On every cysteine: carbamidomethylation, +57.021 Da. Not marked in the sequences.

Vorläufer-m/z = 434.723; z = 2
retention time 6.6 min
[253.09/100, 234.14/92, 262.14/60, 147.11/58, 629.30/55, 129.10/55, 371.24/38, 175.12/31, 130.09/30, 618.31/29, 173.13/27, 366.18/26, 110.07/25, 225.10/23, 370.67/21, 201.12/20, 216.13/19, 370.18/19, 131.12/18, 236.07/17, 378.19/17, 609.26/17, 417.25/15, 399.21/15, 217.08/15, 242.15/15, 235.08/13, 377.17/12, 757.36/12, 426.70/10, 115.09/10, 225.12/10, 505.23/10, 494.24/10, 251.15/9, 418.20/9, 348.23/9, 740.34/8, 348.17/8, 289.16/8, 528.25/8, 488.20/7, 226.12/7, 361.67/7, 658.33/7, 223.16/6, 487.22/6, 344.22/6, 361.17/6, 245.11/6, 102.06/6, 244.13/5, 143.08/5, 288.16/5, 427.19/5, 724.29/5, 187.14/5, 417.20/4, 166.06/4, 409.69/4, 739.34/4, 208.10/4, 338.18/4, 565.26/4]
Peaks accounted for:
m/z 175.12: y1 +R
m/z 289.16: y2 +N
m/z 740.34: y6
m/z 370.67: y6^2
m/z 361.67: y6-H2O^2
m/z 102.06: E immonium
m/z 110.07: H immonium
Peptide: KENAHNR
Chance of being right: 0.80

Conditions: Organisms in this study: Homo sapiens and Mus musculus. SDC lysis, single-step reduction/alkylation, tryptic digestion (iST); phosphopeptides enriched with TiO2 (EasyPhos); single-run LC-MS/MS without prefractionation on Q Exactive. Sample conditions: material: pancreatic islets. The protein sample was treated with trypsin for digestion. Acquired on Q Exactive with HCD.